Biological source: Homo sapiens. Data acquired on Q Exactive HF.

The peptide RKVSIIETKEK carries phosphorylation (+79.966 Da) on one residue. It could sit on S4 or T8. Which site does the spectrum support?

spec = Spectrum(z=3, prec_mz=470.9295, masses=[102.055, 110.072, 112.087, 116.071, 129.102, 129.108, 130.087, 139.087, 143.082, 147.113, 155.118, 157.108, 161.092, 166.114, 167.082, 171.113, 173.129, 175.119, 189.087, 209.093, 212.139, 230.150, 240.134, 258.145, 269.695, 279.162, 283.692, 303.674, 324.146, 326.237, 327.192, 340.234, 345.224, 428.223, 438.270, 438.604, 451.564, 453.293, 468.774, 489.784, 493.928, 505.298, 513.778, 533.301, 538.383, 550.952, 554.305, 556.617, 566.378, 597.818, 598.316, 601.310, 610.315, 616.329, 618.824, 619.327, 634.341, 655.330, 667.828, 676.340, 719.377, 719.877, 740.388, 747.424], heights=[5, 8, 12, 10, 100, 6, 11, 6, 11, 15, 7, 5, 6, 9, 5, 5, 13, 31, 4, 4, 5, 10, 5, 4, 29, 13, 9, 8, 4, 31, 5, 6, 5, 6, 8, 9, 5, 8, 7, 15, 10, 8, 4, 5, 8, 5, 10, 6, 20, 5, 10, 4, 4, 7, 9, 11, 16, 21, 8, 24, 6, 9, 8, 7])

The modification sits at S4, so the peptide is RKVS[Phospho]IIETKEK. ion(s): y4 at 505.298, y5 at 634.341 and y6 at 747.424 | fits: S4 | does not fit: T8.

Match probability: 0.99
Ions assigned: 102.055 E immonium; 112.087 R-NH3 immonium; 129.102 y1-H2O; 130.087 y1-NH3; 147.113 y1; 258.145 y2-H2O; 283.692 b5-H3PO4^2; 340.234 b6-H3PO4^2; 438.270 precursor-H3PO4^3; 438.604 precursor-H3PO4^3 isotope; 453.293 b4-H3PO4; 505.298 y4; 566.378 b5-H3PO4; 616.329 y5-H2O; 618.824 y10-H2O^2; 619.327 y10-NH3^2; 634.341 y5; 747.424 y6